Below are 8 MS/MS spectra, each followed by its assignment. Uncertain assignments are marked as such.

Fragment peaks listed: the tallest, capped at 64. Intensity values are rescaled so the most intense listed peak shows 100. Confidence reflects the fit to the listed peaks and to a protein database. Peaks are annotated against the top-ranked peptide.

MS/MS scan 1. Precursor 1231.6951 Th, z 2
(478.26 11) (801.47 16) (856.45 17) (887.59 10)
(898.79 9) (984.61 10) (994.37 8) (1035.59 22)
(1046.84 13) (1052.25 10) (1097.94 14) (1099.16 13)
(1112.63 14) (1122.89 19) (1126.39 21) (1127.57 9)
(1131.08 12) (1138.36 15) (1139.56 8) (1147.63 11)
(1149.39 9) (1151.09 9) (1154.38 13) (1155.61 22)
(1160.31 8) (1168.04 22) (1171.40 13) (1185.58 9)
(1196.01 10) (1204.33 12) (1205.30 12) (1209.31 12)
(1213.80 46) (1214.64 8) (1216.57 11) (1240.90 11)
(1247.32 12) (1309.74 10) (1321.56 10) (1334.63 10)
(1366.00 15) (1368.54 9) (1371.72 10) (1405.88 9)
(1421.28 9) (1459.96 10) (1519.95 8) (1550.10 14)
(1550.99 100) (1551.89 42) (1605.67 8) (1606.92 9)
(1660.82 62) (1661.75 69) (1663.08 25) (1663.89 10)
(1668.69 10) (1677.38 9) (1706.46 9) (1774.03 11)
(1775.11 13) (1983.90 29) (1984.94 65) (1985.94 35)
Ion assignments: 856.45 = y7+; 1147.63 = y10+ +GSF; 1660.82 = y15+; 1774.03 = y16+ +L; 887.59 = y16++; 1983.90 = y18+ +PI; 478.26 = b4+; 801.47 = b7+ +PIL; 1371.72 = b13+; 1605.67 = b15+ +SF; 1661.75 = y15+ isotope; 1775.11 = y16+ isotope
ID: HLNLPILPTTTIGSFPQTLELR picked at isotope +1
Confidence: very likely, 85%
Lower-ranked matches: n/a
Modified residues: none
Explained intensity: 24%
Cleavages seen: 6 of 21
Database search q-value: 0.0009
Observed mass: 2461.376 Da (M+1 peak)

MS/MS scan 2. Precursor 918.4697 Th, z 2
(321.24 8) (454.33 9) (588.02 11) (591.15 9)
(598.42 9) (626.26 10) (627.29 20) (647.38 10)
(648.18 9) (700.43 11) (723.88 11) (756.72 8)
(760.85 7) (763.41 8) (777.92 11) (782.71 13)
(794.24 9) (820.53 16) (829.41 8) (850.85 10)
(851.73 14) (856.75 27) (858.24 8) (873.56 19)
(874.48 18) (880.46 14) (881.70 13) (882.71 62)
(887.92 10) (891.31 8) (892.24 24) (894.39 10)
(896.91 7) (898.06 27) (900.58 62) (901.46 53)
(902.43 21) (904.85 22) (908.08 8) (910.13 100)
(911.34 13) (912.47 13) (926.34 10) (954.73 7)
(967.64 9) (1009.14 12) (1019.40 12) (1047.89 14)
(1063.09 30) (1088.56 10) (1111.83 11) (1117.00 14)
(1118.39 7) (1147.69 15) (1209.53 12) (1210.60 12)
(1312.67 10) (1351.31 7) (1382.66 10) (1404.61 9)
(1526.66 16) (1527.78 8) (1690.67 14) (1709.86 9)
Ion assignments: 454.33 = y4+; 626.26 = y6+ +TA; 926.34 = y9+ +GNE; 1209.53 = y12+ +PAD; 627.29 = b5+; 967.64 = b9+; 1382.66 = b13+; 1526.66 = b15+ +GS; 908.08 = y9-H2O+; 1527.78 = b15+ isotope
ID: ILMLRPADGNETAGSYK
Confidence: likely, 70%
Lower-ranked matches: n/a
Observed mass: 1834.925 Da

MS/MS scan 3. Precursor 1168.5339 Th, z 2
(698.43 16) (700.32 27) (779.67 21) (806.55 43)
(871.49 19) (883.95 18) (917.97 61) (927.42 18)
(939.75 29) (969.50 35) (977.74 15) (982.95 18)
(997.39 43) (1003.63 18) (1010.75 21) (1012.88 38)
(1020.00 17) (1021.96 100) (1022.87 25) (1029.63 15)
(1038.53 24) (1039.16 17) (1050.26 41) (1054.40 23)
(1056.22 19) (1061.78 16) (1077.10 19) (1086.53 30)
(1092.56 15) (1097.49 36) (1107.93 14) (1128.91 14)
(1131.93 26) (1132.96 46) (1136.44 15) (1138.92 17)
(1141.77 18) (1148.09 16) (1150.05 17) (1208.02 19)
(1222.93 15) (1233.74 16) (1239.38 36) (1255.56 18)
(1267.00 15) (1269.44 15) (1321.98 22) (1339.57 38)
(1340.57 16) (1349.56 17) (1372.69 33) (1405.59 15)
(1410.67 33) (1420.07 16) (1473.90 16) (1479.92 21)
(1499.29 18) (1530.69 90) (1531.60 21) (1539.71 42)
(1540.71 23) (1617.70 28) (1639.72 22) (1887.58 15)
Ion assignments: 806.55 = y8+; 969.50 = y9+ +Y; 1097.49 = y10+ +Q; 1339.57 = y13+ +GGQ; 1410.67 = y14+ +A; 1539.71 = y15+ +E; 698.43 = b7+; 997.39 = b10+ +VEA; 1054.40 = b11+ +G; 1530.69 = b15+; 1617.70 = b16+ +S; 1349.56 = b14-H2O+; 1340.57 = y13+ isotope; 1531.60 = b15+ isotope; 1540.71 = y15+ isotope
ID: GPNGDAWVEAGGQQYSPSQIGAF
Confidence: very likely, 90%
Lower-ranked matches: n/a
Modified residues: none
Explained intensity: 31%
Cleavages seen: 9 of 22
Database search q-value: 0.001
Observed mass: 2335.053 Da

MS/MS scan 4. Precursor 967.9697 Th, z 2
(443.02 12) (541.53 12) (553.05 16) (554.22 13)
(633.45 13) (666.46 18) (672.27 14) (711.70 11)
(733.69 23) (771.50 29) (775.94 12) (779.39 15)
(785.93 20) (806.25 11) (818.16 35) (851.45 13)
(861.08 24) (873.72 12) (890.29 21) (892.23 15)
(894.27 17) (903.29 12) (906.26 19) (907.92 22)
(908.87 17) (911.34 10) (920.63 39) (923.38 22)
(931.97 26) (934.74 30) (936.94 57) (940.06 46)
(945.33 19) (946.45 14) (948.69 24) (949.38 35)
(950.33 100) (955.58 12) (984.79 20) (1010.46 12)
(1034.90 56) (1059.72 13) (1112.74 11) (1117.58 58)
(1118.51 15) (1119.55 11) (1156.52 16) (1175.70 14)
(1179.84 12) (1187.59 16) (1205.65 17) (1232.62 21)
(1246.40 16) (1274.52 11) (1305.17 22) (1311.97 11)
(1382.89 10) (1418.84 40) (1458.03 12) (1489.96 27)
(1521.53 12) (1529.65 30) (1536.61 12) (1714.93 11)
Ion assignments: 553.05 = y5+; 666.46 = y6+ +L; 779.39 = y7+ +L; 1117.58 = y11+; 1232.62 = y12+ +D; 1418.84 = y13+ +W; 1489.96 = y14+ +A; 818.16 = b7+; 1156.52 = b11+; 1529.65 = b14+ +LLF; 1118.51 = y11+ isotope
ID: GQMEAWDGPALLLFSN[Deamidated]GK
Confidence: very likely, 95%
Lower-ranked matches: n/a
Modified residues: deamidation on N16
Explained intensity: 21%
Cleavages seen: 8 of 17
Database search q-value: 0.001
Observed mass: 1933.925 Da

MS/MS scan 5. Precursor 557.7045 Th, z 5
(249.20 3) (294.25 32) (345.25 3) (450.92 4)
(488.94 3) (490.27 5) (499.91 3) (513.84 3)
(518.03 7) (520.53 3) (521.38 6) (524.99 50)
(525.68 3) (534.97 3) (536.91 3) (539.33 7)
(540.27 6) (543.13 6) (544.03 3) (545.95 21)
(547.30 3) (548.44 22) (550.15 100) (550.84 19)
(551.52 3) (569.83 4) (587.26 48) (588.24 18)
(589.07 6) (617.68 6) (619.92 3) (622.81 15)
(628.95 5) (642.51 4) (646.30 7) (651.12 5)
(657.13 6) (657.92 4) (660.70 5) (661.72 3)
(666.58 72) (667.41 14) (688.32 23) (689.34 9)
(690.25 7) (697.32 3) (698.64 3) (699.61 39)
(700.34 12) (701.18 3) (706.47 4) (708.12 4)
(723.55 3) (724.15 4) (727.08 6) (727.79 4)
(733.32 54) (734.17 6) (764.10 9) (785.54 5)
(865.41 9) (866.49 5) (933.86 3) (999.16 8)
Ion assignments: 490.27 = y6+; 587.26 = y7+ +P; 294.25 = y7++; 764.10 = b14++; 733.32 = b20+++; 622.81 = b17+++ or y19-H2O+++; 666.58 = y20+++ or b18+++; 688.32 = y8+ or b6+; 699.61 = y21+++ or b19+++; 588.24 = y7+ isotope
ID: ALNDHHVLLEGTLLKPNMVTPGSGAAK picked at isotope +1
Confidence: very likely, 85%
Lower-ranked matches: n/a
Modified residues: none
Explained intensity: 41%
Cleavages seen: 3 of 26
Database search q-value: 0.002
Observed mass: 2783.486 Da (M+1 peak)

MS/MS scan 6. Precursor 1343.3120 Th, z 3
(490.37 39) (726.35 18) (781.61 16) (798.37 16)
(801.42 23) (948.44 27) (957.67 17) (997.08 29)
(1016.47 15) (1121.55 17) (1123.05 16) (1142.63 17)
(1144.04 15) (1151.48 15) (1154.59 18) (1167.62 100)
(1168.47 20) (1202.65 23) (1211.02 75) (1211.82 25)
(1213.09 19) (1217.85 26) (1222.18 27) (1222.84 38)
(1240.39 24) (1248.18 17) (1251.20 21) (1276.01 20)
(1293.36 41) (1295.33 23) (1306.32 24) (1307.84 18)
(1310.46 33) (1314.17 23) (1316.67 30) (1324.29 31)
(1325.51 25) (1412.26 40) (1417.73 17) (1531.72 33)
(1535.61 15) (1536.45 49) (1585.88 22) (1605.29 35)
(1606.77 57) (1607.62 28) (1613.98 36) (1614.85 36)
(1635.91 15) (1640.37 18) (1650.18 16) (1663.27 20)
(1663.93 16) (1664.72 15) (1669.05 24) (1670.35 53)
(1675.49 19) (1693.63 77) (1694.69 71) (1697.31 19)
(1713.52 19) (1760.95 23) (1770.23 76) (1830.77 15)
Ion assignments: 490.37 = y4+; 948.44 = y8+; 1310.46 = y11+ +C[Carbamidomethyl]TT; 997.08 = y18++; 1167.62 = y21++ +PDE; 1211.02 = y22++ +S; 1535.61 = y27++; 1613.98 = y29++ +GV; 1663.27 = y30++ +V; 801.42 = b8+; 957.67 = b10+ +GV; 1606.77 = b15+; 1693.63 = b16+ +S; 1123.05 = b21++; 1222.84 = b23++ +IS; 1607.62 = b15+ isotope; 1694.69 = b16+ isotope
ID: GAIPTYVVGVNEENYSPDEPIISNASC[Carbamidomethyl]TTNC[Carbamidomethyl]LAPFVK picked at isotope +1
Confidence: very likely, 90%
Lower-ranked matches: n/a
Modified residues: carbamidomethylation on C27 and carbamidomethylation on C31
Explained intensity: 38%
Cleavages seen: 11 of 36
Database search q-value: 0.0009
Observed mass: 4026.914 Da (M+1 peak)

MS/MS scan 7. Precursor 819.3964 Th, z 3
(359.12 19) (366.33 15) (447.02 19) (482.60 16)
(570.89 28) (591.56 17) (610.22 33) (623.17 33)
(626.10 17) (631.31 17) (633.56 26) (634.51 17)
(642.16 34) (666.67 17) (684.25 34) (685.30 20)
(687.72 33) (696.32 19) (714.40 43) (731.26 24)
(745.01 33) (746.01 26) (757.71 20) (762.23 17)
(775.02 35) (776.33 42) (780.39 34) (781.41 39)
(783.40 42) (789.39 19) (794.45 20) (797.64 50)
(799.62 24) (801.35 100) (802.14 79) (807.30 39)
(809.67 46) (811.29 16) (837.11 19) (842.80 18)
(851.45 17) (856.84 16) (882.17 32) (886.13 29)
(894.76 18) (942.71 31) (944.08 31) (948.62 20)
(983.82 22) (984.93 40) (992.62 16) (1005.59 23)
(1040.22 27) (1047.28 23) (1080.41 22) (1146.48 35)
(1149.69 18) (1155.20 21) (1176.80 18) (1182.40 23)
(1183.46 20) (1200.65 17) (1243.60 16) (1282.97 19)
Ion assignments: 447.02 = y4+; 610.22 = y5+ +Y; 1080.41 = y9+; 1243.60 = y10+ +Y; 886.13 = y15++; 942.71 = y16++ +L; 684.25 = b6+; 687.72 = b12++; 851.45 = b8-NH3+; 807.30 = b14-H2O++; 359.12 = b3+ or y3-NH3+; 685.30 = b6+ isotope
ID: DENLVLLADEVYQENVYADNK picked at isotope +2
Confidence: likely, 65%
Lower-ranked matches: n/a
Observed mass: 2455.167 Da (M+2 peak)

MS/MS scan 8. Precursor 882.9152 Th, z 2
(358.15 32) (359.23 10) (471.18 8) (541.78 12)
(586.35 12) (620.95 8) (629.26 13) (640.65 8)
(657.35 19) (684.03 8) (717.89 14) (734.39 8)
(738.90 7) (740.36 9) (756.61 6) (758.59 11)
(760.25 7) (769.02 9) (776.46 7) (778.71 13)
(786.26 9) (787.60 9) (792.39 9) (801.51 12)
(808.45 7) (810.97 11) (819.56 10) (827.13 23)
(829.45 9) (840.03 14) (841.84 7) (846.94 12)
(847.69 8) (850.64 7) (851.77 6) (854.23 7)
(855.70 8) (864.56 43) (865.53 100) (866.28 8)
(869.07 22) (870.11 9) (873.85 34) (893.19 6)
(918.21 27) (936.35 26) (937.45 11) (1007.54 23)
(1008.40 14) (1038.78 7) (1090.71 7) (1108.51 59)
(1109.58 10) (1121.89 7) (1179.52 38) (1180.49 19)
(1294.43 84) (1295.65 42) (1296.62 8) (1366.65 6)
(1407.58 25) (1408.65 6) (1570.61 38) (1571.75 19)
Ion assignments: 936.35 = y8+; 1007.54 = y9+ +A; 1108.51 = y10+ +T; 1179.52 = y11+ +A; 1294.43 = y12+ +N[Deamidated]; 1407.58 = y13+ +L; 1570.61 = y14+ +Y; 854.23 = y15++ +H; 358.15 = b3+ +GHY; 471.18 = b4+ +L; 586.35 = b5+ +N[Deamidated]; 657.35 = b6+ +A; 829.45 = b8+ +TA; 760.25 = y6-H2O+; 740.36 = b7-H2O+; 629.26 = a6+; 873.85 = p-H2O++; 359.23 = b3+ isotope; 937.45 = y8+ isotope; 1008.40 = y9+ isotope; 1109.58 = y10+ isotope; 1180.49 = y11+ isotope; 1408.65 = y13+ isotope; 1571.75 = y14+ isotope
ID: GHYLN[Deamidated]ATAGTTEEMLR
Confidence: near certain, 98%
Lower-ranked matches: n/a
Modified residues: deamidation on N5
Explained intensity: 49%
Cleavages seen: 8 of 15
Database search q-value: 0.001
Observed mass: 1763.816 Da

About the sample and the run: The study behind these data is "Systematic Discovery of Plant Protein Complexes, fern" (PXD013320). Sampled organism(s): Ceratopteris richardii. Enzymatic digestion was performed using trypsin. The mass spectrometer was Orbitrap Fusion. Expect fragment mass errors of up to 0.5 m/z.